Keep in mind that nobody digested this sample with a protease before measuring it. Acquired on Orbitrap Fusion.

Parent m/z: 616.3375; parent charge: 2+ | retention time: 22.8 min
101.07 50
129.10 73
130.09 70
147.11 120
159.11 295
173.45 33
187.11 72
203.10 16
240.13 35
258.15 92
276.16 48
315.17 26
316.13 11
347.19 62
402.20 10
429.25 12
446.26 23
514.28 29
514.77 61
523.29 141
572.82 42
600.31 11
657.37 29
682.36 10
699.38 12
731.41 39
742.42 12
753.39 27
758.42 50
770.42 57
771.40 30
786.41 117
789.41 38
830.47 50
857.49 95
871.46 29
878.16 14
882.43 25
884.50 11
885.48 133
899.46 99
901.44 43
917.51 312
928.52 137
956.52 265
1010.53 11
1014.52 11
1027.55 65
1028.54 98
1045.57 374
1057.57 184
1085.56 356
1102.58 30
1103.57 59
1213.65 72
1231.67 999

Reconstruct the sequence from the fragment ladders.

The precursor ion at m/z 616.3375 carries charge 2+, so its neutral mass is 1230.660 Da.

In the y series, reading runs from the C-terminus and begins at water plus a proton (19.018):
y1 147.11: +128.09 = K
y2 276.16: +129.05 = E
y3 347.19: +71.03 = A
y4 446.26: +99.07 = V
y6 731.41: +285.15 = a mass that would fit E + R, or V + W
y7 830.47: +99.06 = V
y8 917.51: +87.04 = S
y9 1045.57: +128.06 = Q
Interval from the last y ion to the full peptide (MH+): 186.10 = a mass that would fit W, or S + V

b series, read from the N-terminus, starting from a proton (1.007):
b2 187.11: +186.10 = a mass that would fit S + V
b3 315.17: +128.06 = Q
b4 402.20: +87.03 = S
b6 657.37: +255.17 = a mass that would fit R + V
b7 786.41: +129.04 = E
b8 885.48: +99.07 = V
b9 956.52: +71.04 = A
b10 1085.56: +129.04 = E
From the final b ion to the full peptide (MH+, water subtracted): 128.10 = K

Across the two ladders, b 657.37 to the complement of y 731.41: 156.11 = R

Reading, N- to C-terminus: <gap 186.10>QSVREVAEK (unresolved stretches are given as masses).

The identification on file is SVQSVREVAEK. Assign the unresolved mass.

SV weighs 186.100, for the gap of 186.10.
The whole peptide comes to 1230.657 Da, against 1230.660 measured.

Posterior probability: 0.99
Matched peaks: Imm-Q at 101.07 | y1-H2O at 129.10 | y1-NH3 at 130.09 | y1 at 147.11 | a2 at 159.11 | b2 at 187.11 | y2-H2O at 258.15 | y2 at 276.16 | b3 at 315.17 | y3 at 347.19 | b4 at 402.20 | y4 at 446.26 | y9-H2O(2+) at 514.28 | y9-NH3(2+) at 514.77 | y9(2+) at 523.29 | y10(2+) at 572.82 | b6 at 657.37 | y6 at 731.41 | a7 at 758.42 | b7 at 786.41 | y7 at 830.47 | a8 at 857.49 | b8 at 885.48 | y8 at 917.51 | a9 at 928.52 | b9 at 956.52 | y9-H2O at 1027.55 | y9-NH3 at 1028.54 | y9 at 1045.57 | a10 at 1057.57 | b10 at 1085.56 | p at 1231.67